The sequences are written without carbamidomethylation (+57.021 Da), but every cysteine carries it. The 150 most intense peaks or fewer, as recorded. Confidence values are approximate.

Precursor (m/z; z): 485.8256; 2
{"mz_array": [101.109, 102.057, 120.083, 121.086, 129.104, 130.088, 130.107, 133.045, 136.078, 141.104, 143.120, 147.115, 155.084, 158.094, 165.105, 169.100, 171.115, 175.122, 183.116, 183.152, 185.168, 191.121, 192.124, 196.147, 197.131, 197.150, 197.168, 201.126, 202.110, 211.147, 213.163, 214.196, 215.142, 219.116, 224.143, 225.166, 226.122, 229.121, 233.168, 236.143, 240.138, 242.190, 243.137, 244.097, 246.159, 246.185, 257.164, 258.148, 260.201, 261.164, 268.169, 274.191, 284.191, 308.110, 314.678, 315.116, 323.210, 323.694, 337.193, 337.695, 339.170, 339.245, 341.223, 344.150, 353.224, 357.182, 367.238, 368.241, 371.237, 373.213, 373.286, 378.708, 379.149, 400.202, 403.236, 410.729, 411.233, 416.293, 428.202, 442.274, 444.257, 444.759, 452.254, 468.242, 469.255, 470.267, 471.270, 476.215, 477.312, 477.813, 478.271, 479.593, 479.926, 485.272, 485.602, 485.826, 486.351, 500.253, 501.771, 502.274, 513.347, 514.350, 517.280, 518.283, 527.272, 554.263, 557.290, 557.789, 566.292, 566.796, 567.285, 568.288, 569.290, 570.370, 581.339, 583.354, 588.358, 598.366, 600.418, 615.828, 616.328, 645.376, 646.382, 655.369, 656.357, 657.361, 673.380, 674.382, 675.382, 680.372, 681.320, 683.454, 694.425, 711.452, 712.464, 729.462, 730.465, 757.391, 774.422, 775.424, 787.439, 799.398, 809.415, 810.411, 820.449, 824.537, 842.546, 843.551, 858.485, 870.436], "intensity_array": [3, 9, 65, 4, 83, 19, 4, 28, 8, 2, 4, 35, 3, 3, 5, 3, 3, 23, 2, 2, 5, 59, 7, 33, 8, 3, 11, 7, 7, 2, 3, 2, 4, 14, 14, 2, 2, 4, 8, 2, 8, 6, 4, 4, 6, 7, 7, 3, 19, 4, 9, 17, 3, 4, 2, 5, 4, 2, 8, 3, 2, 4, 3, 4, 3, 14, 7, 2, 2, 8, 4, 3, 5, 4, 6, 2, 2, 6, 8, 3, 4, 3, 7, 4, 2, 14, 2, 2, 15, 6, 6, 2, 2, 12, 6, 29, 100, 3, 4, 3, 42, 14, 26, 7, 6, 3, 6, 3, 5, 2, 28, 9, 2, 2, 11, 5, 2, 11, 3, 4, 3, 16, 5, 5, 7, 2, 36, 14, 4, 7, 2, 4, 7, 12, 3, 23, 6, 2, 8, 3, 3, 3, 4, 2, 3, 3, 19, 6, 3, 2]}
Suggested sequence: KIENLIIK
Posterior probability: 99%
Molecular formula: C45H83N11O12
Precursor error: +14.8 ppm
Observed mass: 969.637 Da
Marked peaks: 147.115 [y1], 260.201 [y2], 373.286 [y3], 600.418 [y5], 729.462 [y6], 842.546 [y7], 242.190 [b2], 371.237 [b3], 598.366 [b5], 711.452 [b6], 824.537 [b7], 129.104 [y1-H2O], 130.088 [y1-NH3], 225.166 [b2-NH3], 353.224 [b3-H2O], 581.339 [b5-NH3], 694.425 [b6-NH3], 101.109 [a1], 214.196 [a2], 570.370 [a5], 683.454 [a6], 477.312 [precursor-NH3²⁺], 485.826 [precursor²⁺], 102.057 [immonium E], 130.107 [y1-H2O+i], 477.813 [precursor-NH3²⁺+i], 730.465 [y6+i], 843.551 [y7+i]

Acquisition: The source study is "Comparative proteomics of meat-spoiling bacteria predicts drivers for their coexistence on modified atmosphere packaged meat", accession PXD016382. Sample conditions: material: bacterial cells; medium: meat simulation medium; time: exponential growth phase. Digested with trypsin. Measured on Q Exactive HF-X (HCD).